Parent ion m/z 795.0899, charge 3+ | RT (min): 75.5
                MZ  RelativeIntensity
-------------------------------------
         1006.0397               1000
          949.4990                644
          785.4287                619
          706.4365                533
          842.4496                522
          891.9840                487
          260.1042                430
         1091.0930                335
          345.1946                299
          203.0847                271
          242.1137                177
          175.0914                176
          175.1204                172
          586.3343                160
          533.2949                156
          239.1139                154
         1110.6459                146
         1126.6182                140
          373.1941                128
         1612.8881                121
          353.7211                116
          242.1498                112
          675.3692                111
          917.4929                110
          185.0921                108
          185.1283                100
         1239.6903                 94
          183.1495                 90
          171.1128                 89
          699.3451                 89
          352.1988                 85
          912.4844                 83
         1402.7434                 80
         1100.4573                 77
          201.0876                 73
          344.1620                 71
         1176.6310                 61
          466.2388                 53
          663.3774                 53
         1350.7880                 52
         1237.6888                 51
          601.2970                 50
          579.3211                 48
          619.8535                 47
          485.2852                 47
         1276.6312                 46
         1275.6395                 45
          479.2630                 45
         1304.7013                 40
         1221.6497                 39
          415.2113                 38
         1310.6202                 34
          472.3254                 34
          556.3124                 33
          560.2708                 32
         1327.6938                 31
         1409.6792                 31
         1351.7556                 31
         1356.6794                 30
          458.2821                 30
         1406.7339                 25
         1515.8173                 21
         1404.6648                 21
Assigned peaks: 175.12 y1 +R; 619.85 y11^2; 785.43 y14^2 +PFS; 842.45 y15^2 +N; 891.98 y16^2 +V; 949.50 y17^2 +D; 1006.04 y18^2 +L; 1091.09 y20^2 +GI; 1126.62 y21^2 +A; 203.08 b2 +MA; 260.10 b3 +G; 373.19 b4 +I; 601.30 b6 +LD; 175.09 a2; 345.19 a4; 171.11 internal GI; 185.09 internal SP; 242.11 internal GSP; 242.15 internal QL
Candidate sequences:
#1 MAGILDVNPFSGSPQSPQLIRR, probability 99%
Mods: none | Chemical formula: C104H171N31O31S | Calculated mass: 2382.2478 Da | Mass error: +0.0 ppm | Bond coverage: 10 of 21 | Protein's organism: Mus musculus | Observed mass: 2382.248 Da

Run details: The sample was prepared from Mus musculus. Sample details: material: nuclear extract; extract: GFP-trap immunoprecipitate. Digestion protease: trypsin. Tandem mass spectra were obtained on Q Exactive HF-X by means of HCD fragmentation.